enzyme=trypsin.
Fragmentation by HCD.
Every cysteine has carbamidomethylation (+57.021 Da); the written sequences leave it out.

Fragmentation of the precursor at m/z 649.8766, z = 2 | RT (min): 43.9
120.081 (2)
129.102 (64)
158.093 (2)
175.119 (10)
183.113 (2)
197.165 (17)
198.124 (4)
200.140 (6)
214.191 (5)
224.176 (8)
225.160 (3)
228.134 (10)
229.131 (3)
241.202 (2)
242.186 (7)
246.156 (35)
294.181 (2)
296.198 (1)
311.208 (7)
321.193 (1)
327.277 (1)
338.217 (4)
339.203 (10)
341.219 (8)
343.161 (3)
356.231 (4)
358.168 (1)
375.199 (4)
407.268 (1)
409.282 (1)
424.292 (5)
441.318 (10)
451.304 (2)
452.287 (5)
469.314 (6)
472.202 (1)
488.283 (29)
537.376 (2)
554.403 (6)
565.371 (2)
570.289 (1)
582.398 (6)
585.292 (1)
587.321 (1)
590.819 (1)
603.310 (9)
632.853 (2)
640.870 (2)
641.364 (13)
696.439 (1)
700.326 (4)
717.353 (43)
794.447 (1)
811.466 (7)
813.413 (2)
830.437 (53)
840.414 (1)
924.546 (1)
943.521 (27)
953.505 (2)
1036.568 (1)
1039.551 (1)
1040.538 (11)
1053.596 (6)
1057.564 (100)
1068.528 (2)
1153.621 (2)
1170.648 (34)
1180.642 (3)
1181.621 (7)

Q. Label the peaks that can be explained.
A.
mz,ion
175.119,y1 +R
246.156,y2 +A
375.199,y3 +E
488.283,y4 +L
603.310,y5 +D
717.353,y6 +N
830.437,y7 +L
943.521,y8 +L
1057.564,y9 +N
1170.648,y10 +I
242.186,b2 +KI
356.231,b3 +N
469.314,b4 +L
582.398,b5 +L
696.439,b6 +N
811.466,b7 +D
924.546,b8 +L
1053.596,b9 +E
158.093,y1-17
229.131,y2-17
700.326,y6-17
813.413,y7-17
1039.551,y9-18
1040.538,y9-17
1153.621,y10-17
224.176,b2-18
225.160,b2-17
338.217,b3-18
339.203,b3-17
451.304,b4-18
452.287,b4-17
565.371,b5-17
794.447,b7-17
1036.568,b9-17
214.191,a2
441.318,a4
554.403,a5
640.870,p-18^2
641.364,p-17^2
200.140,int. IN-28
228.134,int. IN
341.219,int. INL
343.161,int. LND
472.202,int. NDLE

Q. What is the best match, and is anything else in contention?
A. {"KINLLNDLEAR": "secure"}

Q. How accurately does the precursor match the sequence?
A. The calculated m/z comes out at 649.8750, for an error of +2.5 ppm.

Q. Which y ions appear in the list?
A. y1, y2, y3, y4, y5, y6, y7, y8, y9 and y10.